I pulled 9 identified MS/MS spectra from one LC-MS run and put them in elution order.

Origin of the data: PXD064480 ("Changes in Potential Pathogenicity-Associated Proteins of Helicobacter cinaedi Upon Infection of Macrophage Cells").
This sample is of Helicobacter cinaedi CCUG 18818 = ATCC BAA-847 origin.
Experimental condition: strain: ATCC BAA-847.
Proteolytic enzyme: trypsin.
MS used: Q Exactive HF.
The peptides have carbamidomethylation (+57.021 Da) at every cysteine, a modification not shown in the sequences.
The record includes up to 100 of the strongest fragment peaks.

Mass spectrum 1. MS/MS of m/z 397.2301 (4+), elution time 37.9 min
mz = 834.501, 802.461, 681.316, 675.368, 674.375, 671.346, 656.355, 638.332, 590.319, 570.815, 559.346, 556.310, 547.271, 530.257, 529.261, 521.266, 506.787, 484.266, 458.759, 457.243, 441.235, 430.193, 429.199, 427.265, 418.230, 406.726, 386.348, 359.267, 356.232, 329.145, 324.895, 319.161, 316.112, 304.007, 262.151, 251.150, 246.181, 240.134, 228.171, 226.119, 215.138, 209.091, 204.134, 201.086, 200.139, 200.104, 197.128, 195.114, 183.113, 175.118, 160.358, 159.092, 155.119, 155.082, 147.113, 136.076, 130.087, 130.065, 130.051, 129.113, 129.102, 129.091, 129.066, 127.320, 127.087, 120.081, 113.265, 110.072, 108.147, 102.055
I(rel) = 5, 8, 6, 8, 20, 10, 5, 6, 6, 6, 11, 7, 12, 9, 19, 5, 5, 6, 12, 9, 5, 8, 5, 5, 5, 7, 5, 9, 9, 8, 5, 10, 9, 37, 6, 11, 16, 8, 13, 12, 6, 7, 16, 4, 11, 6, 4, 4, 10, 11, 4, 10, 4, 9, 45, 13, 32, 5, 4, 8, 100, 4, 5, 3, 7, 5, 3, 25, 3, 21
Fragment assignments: 147.11 [y1] | 246.18 [y2] | 359.27 [y3] | 559.35 [y5] | 674.38 [y6] | 802.46 [y7] | 458.76 [y8++] | 228.17 [b2] | 356.23 [b3] | 427.27 [b4] | 556.31 [b5] | 129.10 [y1-H2O] | 130.09 [y1-NH3] | 656.36 [y6-H2O] | 506.79 [y9-NH3++] | 570.82 [y10-H2O++] | 316.11 [internal DAE] | 329.15 [internal QAE] | 429.20 [internal DAEI] | 457.24 [internal KQAE] | 102.06 [immonium E]
Assignment: VKQAEINKDAEIVK at M+1
Estimated confidence: 0.99
Alternative assignments: none close
Monoisotopic mass: 1583.8883 Da; Order not fixed by the main ion series: V1-K2, A10-E11

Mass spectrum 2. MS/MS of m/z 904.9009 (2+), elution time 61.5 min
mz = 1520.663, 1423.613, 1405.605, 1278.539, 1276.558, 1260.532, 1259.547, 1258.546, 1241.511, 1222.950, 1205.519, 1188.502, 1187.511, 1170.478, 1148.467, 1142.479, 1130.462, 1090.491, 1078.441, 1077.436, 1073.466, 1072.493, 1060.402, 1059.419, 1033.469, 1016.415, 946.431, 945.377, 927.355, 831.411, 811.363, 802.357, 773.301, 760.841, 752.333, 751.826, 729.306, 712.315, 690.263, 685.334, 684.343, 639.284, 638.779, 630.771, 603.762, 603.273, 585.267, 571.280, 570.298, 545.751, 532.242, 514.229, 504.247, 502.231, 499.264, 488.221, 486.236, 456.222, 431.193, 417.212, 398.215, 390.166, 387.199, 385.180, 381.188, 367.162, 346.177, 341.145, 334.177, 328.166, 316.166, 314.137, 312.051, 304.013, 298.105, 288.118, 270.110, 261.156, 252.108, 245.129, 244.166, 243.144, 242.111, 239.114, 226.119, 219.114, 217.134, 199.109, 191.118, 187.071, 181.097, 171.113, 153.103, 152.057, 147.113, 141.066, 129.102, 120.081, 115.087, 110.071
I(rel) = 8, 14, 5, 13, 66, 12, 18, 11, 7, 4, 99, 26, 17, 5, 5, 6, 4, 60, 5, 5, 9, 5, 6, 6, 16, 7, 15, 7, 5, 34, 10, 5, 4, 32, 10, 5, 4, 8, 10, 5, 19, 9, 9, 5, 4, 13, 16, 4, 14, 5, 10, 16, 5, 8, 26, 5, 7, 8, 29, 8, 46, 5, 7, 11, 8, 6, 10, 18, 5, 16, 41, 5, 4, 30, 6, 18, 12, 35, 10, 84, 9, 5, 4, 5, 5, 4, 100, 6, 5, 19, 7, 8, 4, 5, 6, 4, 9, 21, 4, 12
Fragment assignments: 147.11 [y1] | 261.16 [y2] | 398.22 [y3] | 499.26 [y4] | 570.30 [y5] | 684.34 [y6] | 831.41 [y7] | 946.43 [y8] | 1033.47 [y9] | 1090.49 [y10] | 545.75 [y10++] | 1205.52 [y11] | 1276.56 [y12] | 638.78 [y12++] | 1423.61 [y13] | 712.32 [y13++] | 1520.66 [y14] | 760.84 [y14++] | 811.36 [y15++] | 187.07 [b2] | 288.12 [b3] | 532.24 [b5] | 603.27 [b6] | 129.10 [y1-H2O] | 243.14 [y2-H2O] | 381.19 [y3-NH3] | 1072.49 [y10-H2O] | 1073.47 [y10-NH3] | 1187.51 [y11-H2O] | 1188.50 [y11-NH3] | 1258.55 [y12-H2O] | 1259.55 [y12-NH3] | 1405.61 [y13-H2O] | 751.83 [y14-H2O++] | 752.33 [y14-NH3++] | 802.36 [y15-H2O++] | 270.11 [b3-H2O] | 367.16 [b4-H2O] | 514.23 [b5-H2O] | 585.27 [b6-H2O] | 504.25 [a5] | 171.11 [internal TP-CO] | 181.10 [internal TP-H2O] | 191.12 [internal FA-CO] | 199.11 [internal TP] | 217.13 [internal PF-CO] | 219.11 [internal FA] | 239.11 [internal TH] | 245.13 [internal PF] | 252.11 [internal HN] | 314.14 [internal DTP] | 316.17 [internal PFA] | 328.17 [internal TPF-H2O] | 346.18 [internal TPF] | 417.21 [internal TPFA] | 431.19 [internal PFAN(deam)] | 110.07 [immonium H] | 120.08 [immonium F] | 639.28 [y12++ iso1]
Assignment: ADTPFAN(deam)GSDFNATHNK at M+1
Estimated confidence: 0.90
Alternative assignments: none close
Monoisotopic mass: 1806.7809 Da; Order not fixed by the main ion series: A1-D2

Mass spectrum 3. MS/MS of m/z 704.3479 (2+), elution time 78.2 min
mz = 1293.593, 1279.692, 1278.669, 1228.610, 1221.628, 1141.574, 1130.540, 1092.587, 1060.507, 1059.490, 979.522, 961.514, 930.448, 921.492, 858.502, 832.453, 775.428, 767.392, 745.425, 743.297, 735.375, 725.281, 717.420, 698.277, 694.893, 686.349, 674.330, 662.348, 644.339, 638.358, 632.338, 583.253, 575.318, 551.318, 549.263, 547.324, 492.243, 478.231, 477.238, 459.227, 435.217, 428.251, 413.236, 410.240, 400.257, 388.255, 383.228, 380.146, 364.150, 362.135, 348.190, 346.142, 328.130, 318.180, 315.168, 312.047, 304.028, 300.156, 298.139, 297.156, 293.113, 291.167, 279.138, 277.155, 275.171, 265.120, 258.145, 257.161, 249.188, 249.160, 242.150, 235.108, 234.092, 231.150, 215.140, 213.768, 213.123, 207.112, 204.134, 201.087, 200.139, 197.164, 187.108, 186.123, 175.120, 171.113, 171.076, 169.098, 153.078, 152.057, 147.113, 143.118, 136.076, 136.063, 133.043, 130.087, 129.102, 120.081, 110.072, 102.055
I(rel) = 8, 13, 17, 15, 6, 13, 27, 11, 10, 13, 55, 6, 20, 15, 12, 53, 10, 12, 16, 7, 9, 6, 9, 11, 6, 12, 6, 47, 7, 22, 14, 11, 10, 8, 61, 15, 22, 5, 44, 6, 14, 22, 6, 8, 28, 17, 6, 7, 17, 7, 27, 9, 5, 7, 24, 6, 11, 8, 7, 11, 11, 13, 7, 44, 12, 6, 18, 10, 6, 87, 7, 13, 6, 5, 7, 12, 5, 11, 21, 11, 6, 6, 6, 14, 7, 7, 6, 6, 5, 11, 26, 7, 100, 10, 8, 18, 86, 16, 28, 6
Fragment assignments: 147.11 [y1] | 275.17 [y2] | 388.26 [y3] | 551.32 [y4] | 638.36 [y5] | 767.39 [y6] | 930.45 [y7] | 1059.49 [y8] | 1130.54 [y9] | 1293.59 [y10] | 277.16 [b2] | 348.19 [b3] | 477.24 [b4] | 129.10 [y1-H2O] | 130.09 [y1-NH3] | 257.16 [y2-H2O] | 258.15 [y2-NH3] | 459.23 [b4-H2O] | 249.16 [a2] | 346.14 [internal YAE-H2O] | 362.14 [internal YES-H2O] | 364.15 [internal YAE] | 380.15 [internal YES] | 492.24 [internal SYIQ] | 102.06 [immonium E] | 136.08 [immonium Y]
Assignment: IYAEYESYIQK at M+1
Estimated confidence: 0.99
Alternative assignments: none close
Monoisotopic mass: 1405.6765 Da; Order not fixed by the main ion series: none

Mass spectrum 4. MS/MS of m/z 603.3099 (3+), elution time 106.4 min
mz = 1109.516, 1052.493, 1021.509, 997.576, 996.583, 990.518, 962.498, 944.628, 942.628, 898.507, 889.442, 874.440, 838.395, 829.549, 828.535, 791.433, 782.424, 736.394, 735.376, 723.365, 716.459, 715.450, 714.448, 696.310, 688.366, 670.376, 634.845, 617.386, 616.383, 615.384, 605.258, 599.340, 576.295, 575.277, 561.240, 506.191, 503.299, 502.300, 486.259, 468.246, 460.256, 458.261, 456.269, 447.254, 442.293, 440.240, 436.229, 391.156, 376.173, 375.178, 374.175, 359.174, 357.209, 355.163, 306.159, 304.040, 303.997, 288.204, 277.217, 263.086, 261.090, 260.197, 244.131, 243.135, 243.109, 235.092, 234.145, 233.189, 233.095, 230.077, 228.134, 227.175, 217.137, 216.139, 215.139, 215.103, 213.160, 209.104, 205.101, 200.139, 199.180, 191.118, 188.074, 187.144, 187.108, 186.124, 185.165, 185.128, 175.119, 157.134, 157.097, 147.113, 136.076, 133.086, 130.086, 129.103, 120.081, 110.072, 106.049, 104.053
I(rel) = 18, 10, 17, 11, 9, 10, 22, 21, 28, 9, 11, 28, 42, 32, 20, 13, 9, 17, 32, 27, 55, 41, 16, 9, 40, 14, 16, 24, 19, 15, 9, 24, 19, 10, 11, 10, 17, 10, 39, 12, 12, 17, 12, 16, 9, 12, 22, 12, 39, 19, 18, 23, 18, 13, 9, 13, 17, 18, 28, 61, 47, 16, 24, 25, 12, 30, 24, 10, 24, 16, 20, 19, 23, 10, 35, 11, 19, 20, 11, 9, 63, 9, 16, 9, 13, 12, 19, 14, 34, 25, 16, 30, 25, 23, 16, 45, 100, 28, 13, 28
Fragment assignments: 147.11 [y1] | 234.15 [y2] | 447.25 [y4] | 576.30 [y5] | 723.37 [y6] | 838.40 [y7] | 1052.49 [y9] | 1109.52 [y10] | 243.14 [b2] | 486.26 [b5] | 599.34 [b6] | 129.10 [y1-H2O] | 130.09 [y1-NH3] | 468.25 [b5-H2O] | 215.14 [a2] | 458.26 [a5] | 244.13 [internal SGV] | 506.19 [internal DFEN] | 120.08 [immonium F]
Assignment: LESGVLVGDVDFENVSK at M+1
Estimated confidence: 0.99
Alternative assignments: none close
Monoisotopic mass: 1805.9047 Da; Order not fixed by the main ion series: L1-E2, S3-V5, D9-V10, N14-V15

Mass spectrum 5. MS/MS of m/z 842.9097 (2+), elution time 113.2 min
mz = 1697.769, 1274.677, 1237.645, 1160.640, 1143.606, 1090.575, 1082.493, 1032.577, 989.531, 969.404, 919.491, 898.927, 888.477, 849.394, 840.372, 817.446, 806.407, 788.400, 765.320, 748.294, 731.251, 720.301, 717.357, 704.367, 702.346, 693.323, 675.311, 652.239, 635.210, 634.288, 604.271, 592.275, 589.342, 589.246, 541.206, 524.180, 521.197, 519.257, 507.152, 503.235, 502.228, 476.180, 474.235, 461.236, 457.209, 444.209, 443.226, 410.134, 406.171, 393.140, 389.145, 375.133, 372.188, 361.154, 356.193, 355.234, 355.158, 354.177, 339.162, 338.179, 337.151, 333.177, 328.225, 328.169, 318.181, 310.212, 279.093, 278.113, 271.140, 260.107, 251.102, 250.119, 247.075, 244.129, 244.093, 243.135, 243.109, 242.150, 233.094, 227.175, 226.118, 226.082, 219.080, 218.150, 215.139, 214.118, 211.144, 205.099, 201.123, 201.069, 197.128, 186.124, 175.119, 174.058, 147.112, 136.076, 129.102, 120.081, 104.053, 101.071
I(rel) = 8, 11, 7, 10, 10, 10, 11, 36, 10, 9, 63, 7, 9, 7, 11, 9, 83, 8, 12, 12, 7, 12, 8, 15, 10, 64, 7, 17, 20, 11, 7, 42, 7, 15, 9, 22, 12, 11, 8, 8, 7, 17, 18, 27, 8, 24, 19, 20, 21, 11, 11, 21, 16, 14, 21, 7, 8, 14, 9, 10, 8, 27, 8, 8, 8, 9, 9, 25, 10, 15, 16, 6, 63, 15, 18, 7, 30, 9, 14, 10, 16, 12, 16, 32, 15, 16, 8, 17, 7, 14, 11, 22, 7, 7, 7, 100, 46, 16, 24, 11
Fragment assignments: 218.15 [y2] | 333.18 [y3] | 461.24 [y4] | 592.28 [y5] | 693.32 [y6] | 806.41 [y7] | 919.49 [y8] | 1032.58 [y9] | 1160.64 [y10] | 1274.68 [y11] | 247.08 [b2] | 410.13 [b3] | 524.18 [b4] | 652.24 [b5] | 765.32 [b6] | 201.12 [y2-NH3] | 443.23 [y4-H2O] | 444.21 [y4-NH3] | 675.31 [y6-H2O] | 788.40 [y7-H2O] | 1143.61 [y10-NH3] | 507.15 [b4-NH3] | 635.21 [b5-NH3] | 748.29 [b6-NH3] | 219.08 [a2] | 197.13 [internal LT-H2O] | 205.10 [internal TM-CO] | 215.14 [internal LT] | 227.18 [internal LI] | 233.09 [internal TM] | 242.15 [internal QL] | 243.11 [internal NQ] | 244.09 [internal QD] | 244.13 [internal DK] | 250.12 [internal YN-CO] | 260.11 [internal MQ] | 278.11 [internal YN] | 310.21 [internal ILT-H2O] | 328.23 [internal ILT] | 355.23 [internal QLI] | 356.19 [internal NQL] | 361.15 [internal TMQ] | 372.19 [internal QDK] | 375.13 [internal MQD] | 393.14 [internal DYN] | 406.17 [internal YNQ] | 474.24 [internal LTMQ] | 476.18 [internal TMQD] | 519.26 [internal YNQL] | 521.20 [internal DYNQ] | 101.07 [immonium Q] | 104.05 [immonium M] | 136.08 [immonium Y]
Assignment: MDYNQLILTMQDKA at M+1
Estimated confidence: 0.99
Alternative assignments: none close
Monoisotopic mass: 1682.8008 Da; Order not fixed by the main ion series: M1-D2, K13-A14

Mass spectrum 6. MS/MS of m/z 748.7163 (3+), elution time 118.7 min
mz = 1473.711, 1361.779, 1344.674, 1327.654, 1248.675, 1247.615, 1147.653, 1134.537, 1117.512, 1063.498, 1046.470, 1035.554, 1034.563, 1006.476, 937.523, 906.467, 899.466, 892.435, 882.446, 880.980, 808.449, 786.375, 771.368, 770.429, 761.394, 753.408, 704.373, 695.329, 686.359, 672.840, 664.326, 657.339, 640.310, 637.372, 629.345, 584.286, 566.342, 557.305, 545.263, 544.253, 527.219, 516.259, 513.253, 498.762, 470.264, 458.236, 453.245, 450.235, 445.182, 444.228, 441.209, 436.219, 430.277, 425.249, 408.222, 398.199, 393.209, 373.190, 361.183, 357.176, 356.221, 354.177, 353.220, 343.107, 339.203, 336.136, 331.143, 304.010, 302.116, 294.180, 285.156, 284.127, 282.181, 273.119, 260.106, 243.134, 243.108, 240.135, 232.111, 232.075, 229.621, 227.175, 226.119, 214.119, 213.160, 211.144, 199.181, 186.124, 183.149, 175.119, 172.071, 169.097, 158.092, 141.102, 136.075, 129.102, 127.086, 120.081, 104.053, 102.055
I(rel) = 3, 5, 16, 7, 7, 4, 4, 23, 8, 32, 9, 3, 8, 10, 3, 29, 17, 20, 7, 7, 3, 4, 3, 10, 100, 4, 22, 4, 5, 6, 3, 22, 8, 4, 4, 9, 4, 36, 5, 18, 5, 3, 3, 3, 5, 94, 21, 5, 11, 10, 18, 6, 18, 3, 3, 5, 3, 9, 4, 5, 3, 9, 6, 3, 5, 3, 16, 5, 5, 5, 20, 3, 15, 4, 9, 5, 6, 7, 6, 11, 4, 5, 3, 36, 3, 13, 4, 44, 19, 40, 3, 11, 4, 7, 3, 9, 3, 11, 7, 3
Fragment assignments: 175.12 [y1] | 361.18 [y3] | 458.24 [y4] | 229.62 [y4++] | 557.31 [y5] | 704.37 [y6] | 761.39 [y7] | 892.44 [y8] | 1006.48 [y9] | 1063.50 [y10] | 1134.54 [y11] | 1247.62 [y12] | 1344.67 [y13] | 672.84 [y13++] | 1473.71 [y14] | 214.12 [b2] | 285.16 [b3] | 445.18 [b4] | 544.25 [b5] | 657.34 [b6] | 770.43 [b7] | 899.47 [b8] | 158.09 [y1-NH3] | 273.12 [y2-NH3] | 441.21 [y4-NH3] | 686.36 [y6-H2O] | 1046.47 [y10-NH3] | 1117.51 [y11-NH3] | 1327.65 [y13-NH3] | 664.33 [y13-NH3++] | 640.31 [b6-NH3] | 882.45 [b8-NH3] | 186.12 [a2] | 516.26 [a5] | 629.35 [a6] | 141.10 [internal PA-CO] | 169.10 [internal PA] | 172.07 [internal GN] | 183.15 [internal PL-CO] | 199.18 [internal II-CO] | 211.14 [internal PL] | 213.16 [internal VI] | 227.18 [internal II] | 232.08 [internal AC] | 232.11 [internal CV-CO] | 243.11 [internal AGN] | 243.13 [internal IE] | 260.11 [internal CV] | 282.18 [internal PLA] | 331.14 [internal VAC] | 336.14 [internal MGF] | 339.20 [internal PLAG] | 356.22 [internal IIE] | 373.19 [internal CVI] | 444.23 [internal ACVI] | 453.25 [internal PLAGN] | 584.29 [internal PLAGNM] | 102.06 [immonium E] | 104.05 [immonium M] | 120.08 [immonium F]
Assignment: NVACVIIEPLAGNMGFVPADR at M+1
Estimated confidence: 0.99
Alternative assignments: none close
Monoisotopic mass: 2242.1238 Da; Order not fixed by the main ion series: N1-V2, A19-D20

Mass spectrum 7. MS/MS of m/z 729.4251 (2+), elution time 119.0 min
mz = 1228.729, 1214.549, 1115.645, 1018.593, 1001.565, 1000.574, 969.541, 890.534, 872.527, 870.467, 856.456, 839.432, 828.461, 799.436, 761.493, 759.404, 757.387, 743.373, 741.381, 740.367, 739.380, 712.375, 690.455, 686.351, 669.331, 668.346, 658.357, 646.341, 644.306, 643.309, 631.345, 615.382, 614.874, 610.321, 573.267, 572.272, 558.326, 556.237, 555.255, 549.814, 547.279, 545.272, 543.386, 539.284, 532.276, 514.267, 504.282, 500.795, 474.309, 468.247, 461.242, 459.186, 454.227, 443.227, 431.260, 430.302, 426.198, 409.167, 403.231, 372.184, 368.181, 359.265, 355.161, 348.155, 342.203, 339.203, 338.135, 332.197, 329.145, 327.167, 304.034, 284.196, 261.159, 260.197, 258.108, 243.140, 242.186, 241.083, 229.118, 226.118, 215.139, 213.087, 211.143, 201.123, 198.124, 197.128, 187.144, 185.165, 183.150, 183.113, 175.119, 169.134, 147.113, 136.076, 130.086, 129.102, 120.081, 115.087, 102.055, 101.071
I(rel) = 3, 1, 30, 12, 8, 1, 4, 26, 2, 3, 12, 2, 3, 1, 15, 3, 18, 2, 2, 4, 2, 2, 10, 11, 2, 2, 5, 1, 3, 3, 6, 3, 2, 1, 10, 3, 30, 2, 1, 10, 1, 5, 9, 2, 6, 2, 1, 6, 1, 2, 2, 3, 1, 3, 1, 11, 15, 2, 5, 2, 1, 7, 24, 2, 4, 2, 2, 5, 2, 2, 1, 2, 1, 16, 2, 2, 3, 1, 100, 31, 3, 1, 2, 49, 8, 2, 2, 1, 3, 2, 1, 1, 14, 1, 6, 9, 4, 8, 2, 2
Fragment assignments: 147.11 [y1] | 260.20 [y2] | 359.27 [y3] | 430.30 [y4] | 543.39 [y5] | 690.46 [y6] | 761.49 [y7] | 890.53 [y8] | 1018.59 [y9] | 1115.65 [y10] | 558.33 [y10++] | 1228.73 [y11] | 614.87 [y11++] | 229.12 [b2] | 342.20 [b3] | 129.10 [y1-H2O] | 130.09 [y1-NH3] | 242.19 [y2-H2O] | 872.53 [y8-H2O] | 1000.57 [y9-H2O] | 1001.57 [y9-NH3] | 500.80 [y9-H2O++] | 549.81 [y10-NH3++] | 201.12 [a2] | 183.15 [internal LP-CO] | 198.12 [internal PQ-CO] | 211.14 [internal LP] | 226.12 [internal PQ] | 258.11 [internal QE] | 261.16 [internal FL] | 284.20 [internal LAV] | 329.15 [internal QEA] | 332.20 [internal AFL] | 339.20 [internal LPQ] | 348.16 [internal EAF] | 355.16 [internal PQE] | 403.23 [internal AFLA] | 426.20 [internal PQEA] | 461.24 [internal EAFL] | 468.25 [internal ELPQ] | 573.27 [internal PQEAF] | 686.35 [internal PQEAFL] | 101.07 [immonium Q] | 102.06 [immonium E] | 120.08 [immonium F]
Assignment: VELPQEAFLAVLK at M+1
Estimated confidence: 0.99
Alternative assignments: none close
Monoisotopic mass: 1455.8337 Da; Order not fixed by the main ion series: V1-E2

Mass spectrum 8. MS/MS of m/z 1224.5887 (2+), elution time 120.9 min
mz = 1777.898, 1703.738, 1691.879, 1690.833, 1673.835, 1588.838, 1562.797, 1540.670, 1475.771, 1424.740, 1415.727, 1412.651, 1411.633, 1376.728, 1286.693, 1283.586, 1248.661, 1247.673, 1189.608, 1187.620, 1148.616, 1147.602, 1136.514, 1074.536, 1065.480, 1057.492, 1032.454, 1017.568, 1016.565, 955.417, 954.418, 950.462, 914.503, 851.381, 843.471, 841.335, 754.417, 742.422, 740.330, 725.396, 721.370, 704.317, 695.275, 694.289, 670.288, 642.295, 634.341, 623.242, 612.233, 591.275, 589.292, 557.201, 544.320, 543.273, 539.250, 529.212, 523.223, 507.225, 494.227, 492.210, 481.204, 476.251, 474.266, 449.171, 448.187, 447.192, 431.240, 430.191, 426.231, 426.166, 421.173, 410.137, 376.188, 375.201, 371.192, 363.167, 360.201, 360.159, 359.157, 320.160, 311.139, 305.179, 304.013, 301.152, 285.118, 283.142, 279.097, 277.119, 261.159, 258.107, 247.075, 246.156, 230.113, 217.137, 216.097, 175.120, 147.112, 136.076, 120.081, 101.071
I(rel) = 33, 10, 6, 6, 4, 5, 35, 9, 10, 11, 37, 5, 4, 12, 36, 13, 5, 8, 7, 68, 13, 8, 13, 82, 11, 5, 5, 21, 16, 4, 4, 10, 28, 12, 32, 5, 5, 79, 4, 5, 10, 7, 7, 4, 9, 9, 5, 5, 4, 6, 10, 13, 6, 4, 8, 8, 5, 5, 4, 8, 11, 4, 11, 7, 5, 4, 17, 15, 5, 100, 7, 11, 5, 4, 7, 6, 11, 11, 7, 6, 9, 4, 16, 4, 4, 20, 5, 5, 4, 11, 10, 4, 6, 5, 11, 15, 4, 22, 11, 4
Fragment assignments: 175.12 [y1] | 246.16 [y2] | 360.20 [y3] | 431.24 [y4] | 544.32 [y5] | 742.42 [y7] | 843.47 [y8] | 914.50 [y9] | 1074.54 [y10] | 1187.62 [y11] | 1286.69 [y12] | 1415.73 [y13] | 1562.80 [y14] | 1690.83 [y15] | 1777.90 [y16] | 311.14 [b2] | 426.17 [b3] | 557.20 [b4] | 670.29 [b5] | 1032.45 [b8] | 725.40 [y7-NH3] | 1057.49 [y10-NH3] | 1673.84 [y15-NH3] | 283.14 [a2] | 529.21 [a4] | 642.30 [a5] | 216.10 [internal SQ] | 247.08 [internal DM] | 277.12 [internal FE] | 279.10 [internal YD] | 360.16 [internal DMI] | 363.17 [internal SQF] | 371.19 [internal ATPT] | 376.19 [internal FEV] | 410.14 [internal YDM] | 447.19 [internal DMIS] | 476.25 [internal ISQF] | 492.21 [internal SQFE] | 523.22 [internal YDMI] | 101.07 [immonium Q] | 120.08 [immonium F] | 136.08 [immonium Y]
Assignment: FYDMISQFEVICATPTLANAR at M+1
Estimated confidence: 0.99
Alternative assignments: none close
Monoisotopic mass: 2446.1661 Da; Order not fixed by the main ion series: F1-Y2, P15-T16

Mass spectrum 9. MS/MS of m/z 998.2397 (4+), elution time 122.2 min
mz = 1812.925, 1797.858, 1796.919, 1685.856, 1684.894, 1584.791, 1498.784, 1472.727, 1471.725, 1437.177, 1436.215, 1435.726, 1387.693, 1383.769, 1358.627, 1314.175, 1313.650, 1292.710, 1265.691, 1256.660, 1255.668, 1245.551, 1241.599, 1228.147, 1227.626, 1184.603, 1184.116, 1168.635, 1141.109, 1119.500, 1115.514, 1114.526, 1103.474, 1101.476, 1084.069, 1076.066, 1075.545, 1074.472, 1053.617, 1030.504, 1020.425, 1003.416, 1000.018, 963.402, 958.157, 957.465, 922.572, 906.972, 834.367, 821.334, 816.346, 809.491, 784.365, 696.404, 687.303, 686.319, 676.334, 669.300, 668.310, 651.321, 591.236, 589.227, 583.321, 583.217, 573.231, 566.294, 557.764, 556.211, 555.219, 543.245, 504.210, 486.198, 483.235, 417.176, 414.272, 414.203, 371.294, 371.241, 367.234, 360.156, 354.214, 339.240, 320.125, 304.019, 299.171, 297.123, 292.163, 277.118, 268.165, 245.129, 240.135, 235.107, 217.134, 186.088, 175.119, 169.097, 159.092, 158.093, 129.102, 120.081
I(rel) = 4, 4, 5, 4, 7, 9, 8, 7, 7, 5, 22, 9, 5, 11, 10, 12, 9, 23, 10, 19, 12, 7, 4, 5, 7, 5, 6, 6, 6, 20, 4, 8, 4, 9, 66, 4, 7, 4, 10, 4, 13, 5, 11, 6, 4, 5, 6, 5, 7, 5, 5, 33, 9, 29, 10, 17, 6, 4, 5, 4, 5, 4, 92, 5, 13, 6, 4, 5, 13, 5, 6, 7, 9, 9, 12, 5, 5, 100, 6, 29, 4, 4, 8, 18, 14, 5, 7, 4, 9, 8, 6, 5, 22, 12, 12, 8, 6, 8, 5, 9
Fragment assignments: 175.12 [y1] | 371.24 [y3] | 583.32 [y5] | 292.16 [y5++] | 696.40 [y6] | 809.49 [y7] | 922.57 [y8] | 1053.62 [y9] | 1168.64 [y10] | 1255.67 [y11] | 1383.77 [y12] | 1498.78 [y13] | 1684.89 [y15] | 1812.93 [y16] | 906.97 [y16++] | 1000.02 [y17++] | 1084.07 [y19++] | 1184.12 [y21++] | 1227.63 [y22++] | 1313.65 [y24++] | 1435.73 [y26++] | 186.09 [b2] | 299.17 [b3] | 414.20 [b4] | 543.25 [b5] | 687.30 [b7] | 834.37 [b8] | 963.40 [b9] | 1020.43 [b10] | 1119.50 [b11] | 354.21 [y3-NH3] | 566.29 [y5-NH3] | 1075.55 [y19-NH3++] | 816.35 [b8-H2O] | 1003.42 [b10-NH3] | 1101.48 [b11-H2O] | 1358.63 [b26-H2O++] | 158.09 [a2] | 169.10 [internal PA] | 217.13 [internal PF-CO] | 235.11 [internal SF] | 245.13 [internal PF] | 277.12 [internal FE] | 320.13 [internal FDG] | 360.16 [internal PFD] | 417.18 [internal PFDG] | 483.24 [internal PAWQ] | 504.21 [internal PFDGS] | 120.08 [immonium F] | 159.09 [immonium W]
Assignment: NAIDEGSFEGVPFDGSSIPAWQSVDKSDMILIPDPVR at M+1
Estimated confidence: 0.99
Alternative assignments: none close
Monoisotopic mass: 3987.9200 Da; Order not fixed by the main ion series: N1-A2, G6-S7, P12-F13, D14-G15, S17-I18, P19-A20, S23-V24, P33-D34, P35-V36